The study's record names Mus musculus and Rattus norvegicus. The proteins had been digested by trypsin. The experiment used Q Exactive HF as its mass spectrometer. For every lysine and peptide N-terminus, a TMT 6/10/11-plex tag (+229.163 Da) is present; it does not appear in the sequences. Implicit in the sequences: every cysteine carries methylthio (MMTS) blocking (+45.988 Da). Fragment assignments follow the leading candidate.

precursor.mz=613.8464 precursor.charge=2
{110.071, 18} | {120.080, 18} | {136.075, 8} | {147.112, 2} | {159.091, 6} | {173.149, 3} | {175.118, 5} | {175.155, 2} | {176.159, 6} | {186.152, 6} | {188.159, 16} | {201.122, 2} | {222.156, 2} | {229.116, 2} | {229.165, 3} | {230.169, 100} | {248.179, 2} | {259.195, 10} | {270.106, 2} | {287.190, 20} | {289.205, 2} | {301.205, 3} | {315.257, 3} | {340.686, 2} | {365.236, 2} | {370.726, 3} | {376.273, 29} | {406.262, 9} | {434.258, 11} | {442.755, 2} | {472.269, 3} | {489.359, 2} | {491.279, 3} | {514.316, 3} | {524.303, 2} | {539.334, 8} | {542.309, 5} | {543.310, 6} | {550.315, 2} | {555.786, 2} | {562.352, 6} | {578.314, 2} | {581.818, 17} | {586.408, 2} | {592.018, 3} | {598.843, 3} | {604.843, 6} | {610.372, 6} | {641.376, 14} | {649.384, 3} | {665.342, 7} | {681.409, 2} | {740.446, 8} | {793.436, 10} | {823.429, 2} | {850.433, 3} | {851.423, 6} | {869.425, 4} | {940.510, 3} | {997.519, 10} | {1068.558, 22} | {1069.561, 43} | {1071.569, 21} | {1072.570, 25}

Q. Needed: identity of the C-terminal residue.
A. Lysine (K).

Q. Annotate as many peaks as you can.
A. y1 376.27; y2 562.35; y3 649.38; y5 793.44; y6 940.51; b1 287.19; b2 434.26; b3 491.28; b4 578.31; b5 665.34; b6 851.42; a1 259.20; a2 406.26; a4 550.32; a6 823.43; parent-H2O^2+ 604.84; immonium F 120.08; immonium W 159.09; cleaved tag 230.17

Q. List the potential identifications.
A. GFGSSWK - 0.99

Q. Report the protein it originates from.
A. Vacuolar protein sorting-associated protein 52 homolog (Vps52, Q8C754, Mus musculus), residues 644 to 650; the same sequence is also encoded elsewhere (other genes: 1).

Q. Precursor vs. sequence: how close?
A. The theoretical value, m/z 613.8503, yields a relative error of -6.4 ppm.

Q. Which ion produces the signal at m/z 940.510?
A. What appears at m/z 940.510 is y6, namely the last 6 residues (FGSSWK), charge 1+.

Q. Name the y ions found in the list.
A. y1, y2, y3, y5 and y6.